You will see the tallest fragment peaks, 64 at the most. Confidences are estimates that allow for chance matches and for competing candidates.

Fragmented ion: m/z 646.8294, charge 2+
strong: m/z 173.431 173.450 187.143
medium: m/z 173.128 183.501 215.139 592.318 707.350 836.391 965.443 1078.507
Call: TILEEDGFNVR
Est. probability: 99%
Mods: none; Elemental formula: C56H89N15O20; Precursor mass error: +2.6 ppm; Protein: Sirohydrochlorin cobaltochelatase (cbiK, A0AAX3H2L1); Protein's organism: Clostridioides difficile; Observed mass: 1291.644 Da
Fragment ions:
187.143 → a2
215.139 → b2
592.318 → y5
707.350 → y6
836.391 → y7
965.443 → y8
1078.507 → y9

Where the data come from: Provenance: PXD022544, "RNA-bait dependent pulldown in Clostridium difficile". The sample was sourced from Clostridioides difficile 630. Recorded for this sample: strain: 630; material: cell lysate; extract: RNA-bait pull-down eluate (streptavidin beads). Protease: trypsin. Instrument: Orbitrap Fusion, HCD.